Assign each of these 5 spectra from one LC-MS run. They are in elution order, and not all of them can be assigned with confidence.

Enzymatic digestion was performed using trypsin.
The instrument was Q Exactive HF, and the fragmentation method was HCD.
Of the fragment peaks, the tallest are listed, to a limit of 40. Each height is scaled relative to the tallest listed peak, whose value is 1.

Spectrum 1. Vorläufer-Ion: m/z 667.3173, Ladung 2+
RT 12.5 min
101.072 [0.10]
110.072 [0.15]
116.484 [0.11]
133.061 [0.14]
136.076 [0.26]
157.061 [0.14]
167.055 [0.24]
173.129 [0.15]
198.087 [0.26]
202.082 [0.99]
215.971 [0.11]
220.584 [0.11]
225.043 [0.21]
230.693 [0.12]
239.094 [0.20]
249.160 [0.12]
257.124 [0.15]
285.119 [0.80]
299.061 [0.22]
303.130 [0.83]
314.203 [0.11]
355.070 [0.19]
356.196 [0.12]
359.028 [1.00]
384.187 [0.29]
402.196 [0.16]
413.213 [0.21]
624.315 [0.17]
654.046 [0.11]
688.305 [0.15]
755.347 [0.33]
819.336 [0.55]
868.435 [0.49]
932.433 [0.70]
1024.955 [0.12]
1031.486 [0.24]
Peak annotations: 413.213 (y3 +HEK), 688.305 (y5 +M[+15.9949]Q), 819.336 (y6 +M), 932.433 (y7 +I), 1031.486 (y8 +V), 202.082 (b2 +SN), 303.130 (b3 +T), 402.196 (b4 +V), 755.347 (y6-CH4SO), 868.435 (y7-CH4SO), 285.119 (b3-H2O), 384.187 (b4-H2O), 101.072 (imm Q), 110.072 (imm H)
Assignment: SNTVIMM[+15.9949]QHEK (prob. 95%)
Theoretical neutral mass: 1332.6166 Da | Error: +2.6 ppm

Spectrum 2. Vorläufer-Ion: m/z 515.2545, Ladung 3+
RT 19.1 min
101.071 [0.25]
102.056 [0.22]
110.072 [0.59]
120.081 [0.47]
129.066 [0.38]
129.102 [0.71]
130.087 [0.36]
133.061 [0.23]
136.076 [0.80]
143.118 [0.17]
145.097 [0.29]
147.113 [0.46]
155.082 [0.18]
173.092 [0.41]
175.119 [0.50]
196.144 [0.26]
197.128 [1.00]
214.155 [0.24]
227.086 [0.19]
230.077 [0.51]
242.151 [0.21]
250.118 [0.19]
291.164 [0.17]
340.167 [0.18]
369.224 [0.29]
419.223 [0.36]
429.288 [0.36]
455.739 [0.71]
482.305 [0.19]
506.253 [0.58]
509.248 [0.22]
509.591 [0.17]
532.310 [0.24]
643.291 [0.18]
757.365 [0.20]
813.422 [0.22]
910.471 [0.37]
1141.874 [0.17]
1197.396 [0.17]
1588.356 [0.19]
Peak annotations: 147.113 (y1 +K), 291.164 (y3 +SG), 419.223 (y5 +GA), 532.310 (y6 +I), 813.422 (y9 +GSH), 910.471 (y10 +P), 455.739 (y10²⁺), 242.151 (b2 +QI), 129.102 (y1-H2O), 130.087 (y1-NH3), 173.092 (y4-NH3²⁺), 643.291 (y13-NH3²⁺), 101.071 (a1), 214.155 (a2), 509.248 (precursor-H2O³⁺), 129.066 (internal GA), 155.082 (internal PG), 230.077 (internal DN), 110.072 (imm H), 136.076 (imm Y)
Assignment: QIDNYPGSHIGASGK (prob. 99%)
Theoretical neutral mass: 1542.7427 Da | Error: -0.6 ppm

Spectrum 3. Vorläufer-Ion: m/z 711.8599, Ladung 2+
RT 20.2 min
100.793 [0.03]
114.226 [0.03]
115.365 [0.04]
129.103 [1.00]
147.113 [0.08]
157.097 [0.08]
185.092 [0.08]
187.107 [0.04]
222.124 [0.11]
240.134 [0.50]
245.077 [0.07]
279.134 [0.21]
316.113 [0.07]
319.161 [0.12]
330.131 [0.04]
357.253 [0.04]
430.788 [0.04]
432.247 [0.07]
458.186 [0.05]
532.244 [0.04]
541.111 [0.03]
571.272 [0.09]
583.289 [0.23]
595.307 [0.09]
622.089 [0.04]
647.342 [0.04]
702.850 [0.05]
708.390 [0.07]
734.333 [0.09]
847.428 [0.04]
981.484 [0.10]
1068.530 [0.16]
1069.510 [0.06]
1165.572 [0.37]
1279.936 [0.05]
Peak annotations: 147.113 (y1 +K), 319.161 (y3 +GD), 432.247 (y4 +I), 595.307 (y5 +Y), 708.390 (y6 +I), 981.484 (y9 +SGE), 1068.530 (y10 +S), 1165.572 (y11 +P), 583.289 (y11²⁺), 647.342 (y12²⁺ +K), 129.103 (y1-H2O), 240.134 (b2-H2O), 702.850 (precursor-H2O²⁺), 157.097 (internal PS-CO), 185.092 (internal PS), 458.186 (internal PSSGE), 571.272 (internal PSSGEI)
Assignment: EKPSSGEIYIGDK (prob. 99%)
Theoretical neutral mass: 1421.7038 Da | Error: +1.0 ppm

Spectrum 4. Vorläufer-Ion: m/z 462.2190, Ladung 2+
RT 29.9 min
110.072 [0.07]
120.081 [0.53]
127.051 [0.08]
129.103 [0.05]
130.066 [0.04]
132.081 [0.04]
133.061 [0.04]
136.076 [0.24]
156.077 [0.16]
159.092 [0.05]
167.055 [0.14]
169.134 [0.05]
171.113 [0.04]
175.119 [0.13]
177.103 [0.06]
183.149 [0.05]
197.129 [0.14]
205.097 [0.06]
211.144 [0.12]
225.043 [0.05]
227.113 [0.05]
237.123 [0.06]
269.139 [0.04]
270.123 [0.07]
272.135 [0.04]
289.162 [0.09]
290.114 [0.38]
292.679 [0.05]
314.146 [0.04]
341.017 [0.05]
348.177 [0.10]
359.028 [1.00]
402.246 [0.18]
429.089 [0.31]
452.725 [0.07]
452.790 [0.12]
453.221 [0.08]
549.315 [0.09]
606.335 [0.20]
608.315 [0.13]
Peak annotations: 156.077 (y1 +H), 227.113 (y2 +A), 314.146 (y3 +S), 205.097 (b2 +FG), 177.103 (a2), 110.072 (imm H), 120.081 (imm F), 136.076 (imm Y)
Assignment: FGIEYSAH (prob. 50%)

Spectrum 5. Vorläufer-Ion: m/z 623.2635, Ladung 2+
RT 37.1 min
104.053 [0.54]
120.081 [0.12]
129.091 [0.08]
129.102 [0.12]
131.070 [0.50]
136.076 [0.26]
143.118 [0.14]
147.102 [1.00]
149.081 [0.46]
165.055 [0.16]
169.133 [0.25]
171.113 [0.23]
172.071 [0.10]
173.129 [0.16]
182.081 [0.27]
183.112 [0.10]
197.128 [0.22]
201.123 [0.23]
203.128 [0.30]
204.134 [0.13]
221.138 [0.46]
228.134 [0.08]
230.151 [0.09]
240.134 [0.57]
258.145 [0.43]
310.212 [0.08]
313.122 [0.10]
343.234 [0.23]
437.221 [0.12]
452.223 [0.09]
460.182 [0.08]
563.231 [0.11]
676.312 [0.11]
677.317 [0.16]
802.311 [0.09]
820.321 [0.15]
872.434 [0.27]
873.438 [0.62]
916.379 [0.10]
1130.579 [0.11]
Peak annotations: 182.081 (y1 +Y), 313.122 (y2 +M), 820.321 (b9), 460.182 (b5-NH3), 802.311 (b9-H2O), 916.379 (b10-NH3), 104.053 (imm M), 136.076 (imm Y)
Assignment: QYGGAGGDNLMY (prob. 90%)
Theoretical neutral mass: 1244.5132 Da | Error: -0.6 ppm